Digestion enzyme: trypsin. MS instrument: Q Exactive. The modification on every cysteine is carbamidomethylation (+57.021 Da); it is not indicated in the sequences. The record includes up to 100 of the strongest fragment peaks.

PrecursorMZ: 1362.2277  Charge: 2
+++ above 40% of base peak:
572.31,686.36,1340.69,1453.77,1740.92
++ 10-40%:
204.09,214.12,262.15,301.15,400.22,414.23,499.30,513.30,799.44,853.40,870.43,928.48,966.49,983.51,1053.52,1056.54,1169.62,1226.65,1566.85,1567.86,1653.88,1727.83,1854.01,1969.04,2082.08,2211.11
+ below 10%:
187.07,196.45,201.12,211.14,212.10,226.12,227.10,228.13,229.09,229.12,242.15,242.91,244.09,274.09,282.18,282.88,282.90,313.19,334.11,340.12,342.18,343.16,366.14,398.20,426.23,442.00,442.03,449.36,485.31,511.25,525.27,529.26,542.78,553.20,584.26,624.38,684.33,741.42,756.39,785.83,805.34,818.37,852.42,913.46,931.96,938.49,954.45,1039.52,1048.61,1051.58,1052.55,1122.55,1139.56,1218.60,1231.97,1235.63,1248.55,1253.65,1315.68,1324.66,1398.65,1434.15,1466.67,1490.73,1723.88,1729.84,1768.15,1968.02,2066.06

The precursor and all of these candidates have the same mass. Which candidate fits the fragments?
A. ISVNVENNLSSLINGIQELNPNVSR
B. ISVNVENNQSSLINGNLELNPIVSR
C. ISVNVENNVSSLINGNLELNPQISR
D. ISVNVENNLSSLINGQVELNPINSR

Answer A: ISVNVENNLSSLINGIQELNPNVSR.

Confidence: 90%
Interpreted peaks: 201.12 is b2; 212.10 is internal NP; 214.12 is internal VN; 228.13 is internal NL; 229.09 is internal NN; 229.12 is internal VE; 242.15 is internal IQ; 244.09 is internal EN; 262.15 is y2; 282.18 is b3-H2O; 301.15 is internal SVN; 313.19 is internal VNV; 342.18 is internal NNL; 343.16 is internal NVE; 398.20 is internal PNVS; 400.22 is internal SVNV; 414.23 is b4; 485.31 is a5; 513.30 is b5; 572.31 is y5; 686.36 is y6; 756.39 is b7; 799.44 is y7; 852.42 is b8-H2O; 853.40 is b8-NH3; 870.43 is b8; 928.48 is y8; 966.49 is b9-NH3; 983.51 is b9; 1039.52 is y9-NH3; 1053.52 is b10-NH3; 1056.54 is y9; 1139.56 is b11-H2O; 1169.62 is y10; 1226.65 is y11; 1340.69 is y12; 1453.77 is y13; 1566.85 is y14; 1567.86 is y14 13C; 1653.88 is y15; 1723.88 is y16-NH3; 1740.92 is y16; 1854.01 is y17; 2082.08 is y19; 2211.11 is y20